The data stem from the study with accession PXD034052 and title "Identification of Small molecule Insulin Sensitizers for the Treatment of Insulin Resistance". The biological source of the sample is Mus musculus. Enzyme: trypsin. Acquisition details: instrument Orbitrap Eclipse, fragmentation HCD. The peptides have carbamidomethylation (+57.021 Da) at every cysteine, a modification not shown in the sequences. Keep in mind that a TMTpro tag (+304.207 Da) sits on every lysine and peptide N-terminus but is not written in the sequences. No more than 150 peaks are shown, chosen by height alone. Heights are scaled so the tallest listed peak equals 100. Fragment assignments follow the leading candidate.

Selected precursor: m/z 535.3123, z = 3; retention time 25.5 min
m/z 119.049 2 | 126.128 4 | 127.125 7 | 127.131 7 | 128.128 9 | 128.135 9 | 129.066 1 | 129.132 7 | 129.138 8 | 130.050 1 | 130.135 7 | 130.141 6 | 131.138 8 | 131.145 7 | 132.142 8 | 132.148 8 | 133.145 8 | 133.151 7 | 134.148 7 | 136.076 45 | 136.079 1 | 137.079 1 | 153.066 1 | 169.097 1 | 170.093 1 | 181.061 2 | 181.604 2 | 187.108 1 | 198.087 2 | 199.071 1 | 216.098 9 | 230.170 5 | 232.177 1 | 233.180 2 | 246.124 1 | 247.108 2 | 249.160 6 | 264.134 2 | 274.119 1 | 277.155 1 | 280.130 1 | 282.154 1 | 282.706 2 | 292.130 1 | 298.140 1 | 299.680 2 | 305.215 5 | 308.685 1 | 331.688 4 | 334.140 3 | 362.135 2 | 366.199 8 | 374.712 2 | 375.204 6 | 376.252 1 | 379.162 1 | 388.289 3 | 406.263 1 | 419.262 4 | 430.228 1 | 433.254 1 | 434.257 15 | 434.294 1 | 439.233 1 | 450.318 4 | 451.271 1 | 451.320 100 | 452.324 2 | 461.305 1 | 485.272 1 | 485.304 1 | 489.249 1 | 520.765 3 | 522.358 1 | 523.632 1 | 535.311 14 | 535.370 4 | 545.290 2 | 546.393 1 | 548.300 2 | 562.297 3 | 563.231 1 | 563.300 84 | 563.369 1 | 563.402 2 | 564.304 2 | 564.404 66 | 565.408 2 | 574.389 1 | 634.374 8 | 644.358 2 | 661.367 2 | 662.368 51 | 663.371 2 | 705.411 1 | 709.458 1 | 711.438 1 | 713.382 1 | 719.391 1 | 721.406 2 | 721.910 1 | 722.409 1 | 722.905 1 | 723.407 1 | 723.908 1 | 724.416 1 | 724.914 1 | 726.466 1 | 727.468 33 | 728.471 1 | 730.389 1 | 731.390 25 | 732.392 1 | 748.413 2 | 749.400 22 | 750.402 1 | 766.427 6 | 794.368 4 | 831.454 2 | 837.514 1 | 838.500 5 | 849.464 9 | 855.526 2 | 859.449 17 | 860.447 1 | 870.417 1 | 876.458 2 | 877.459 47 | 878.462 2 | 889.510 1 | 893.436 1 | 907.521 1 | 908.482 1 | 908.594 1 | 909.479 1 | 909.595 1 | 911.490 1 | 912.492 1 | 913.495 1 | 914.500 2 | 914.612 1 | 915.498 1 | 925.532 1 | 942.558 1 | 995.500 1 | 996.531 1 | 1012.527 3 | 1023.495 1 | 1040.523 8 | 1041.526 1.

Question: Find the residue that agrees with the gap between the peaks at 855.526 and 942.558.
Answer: The interval measures 87.032 and matches serine (S), residue mass 87.032.

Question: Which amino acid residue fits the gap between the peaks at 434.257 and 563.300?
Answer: The spacing of 129.043 matches glutamate (E), whose residue mass is 129.043.

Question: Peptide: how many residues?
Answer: Residues: 8.

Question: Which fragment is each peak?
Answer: 451.320 -> y1; 564.404 -> y2; 282.706 -> y2(2+); 727.468 -> y3; 855.526 -> y4; 942.558 -> y5; 434.257 -> b1; 563.300 -> b2; 662.368 -> b3; 749.400 -> b4; 877.459 -> b5; 1040.523 -> b6; 434.294 -> y1-17; 546.393 -> y2-18; 709.458 -> y3-18; 837.514 -> y4-18; 838.500 -> y4-17; 925.532 -> y5-17; 545.290 -> b2-18; 644.358 -> b3-18; 731.390 -> b4-18; 859.449 -> b5-18; 1023.495 -> b6-17; 406.263 -> a1; 634.374 -> a3; 721.406 -> a4; 849.464 -> a5; 1012.527 -> a6; 535.311 -> p(3+); 169.097 -> VS-18 internal; 187.108 -> VS internal; 198.087 -> SQ-18 internal; 216.098 -> SQ internal; 249.160 -> YL-28 internal; 264.134 -> QY-28 internal; 277.155 -> YL internal; 292.130 -> QY internal; 379.162 -> SQY internal; 136.076 -> imm. Y; 305.215 -> cleaved tag; 126.128 -> reporter; 127.125 -> reporter; 127.131 -> reporter; 128.128 -> reporter; 128.135 -> reporter; 129.132 -> reporter; 129.138 -> reporter; 130.135 -> reporter; 130.141 -> reporter; 131.138 -> reporter; 131.145 -> reporter; 132.142 -> reporter; 132.148 -> reporter; 133.145 -> reporter; 133.151 -> reporter; 134.148 -> reporter; 137.079 -> imm. Y M+1; 452.324 -> y1 M+1; 564.304 -> b2 M+1; 565.408 -> y2 M+1; 663.371 -> b3 M+1; 722.409 -> a4 M+1; 723.407 -> a4 M+2; 728.471 -> y3 M+1; 732.392 -> b4-18 M+1; 750.402 -> b4 M+1; 860.447 -> b5-18 M+1; 878.462 -> b5 M+1; 1041.526 -> b6 M+1

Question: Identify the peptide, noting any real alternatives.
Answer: EEVSQYLK (99%)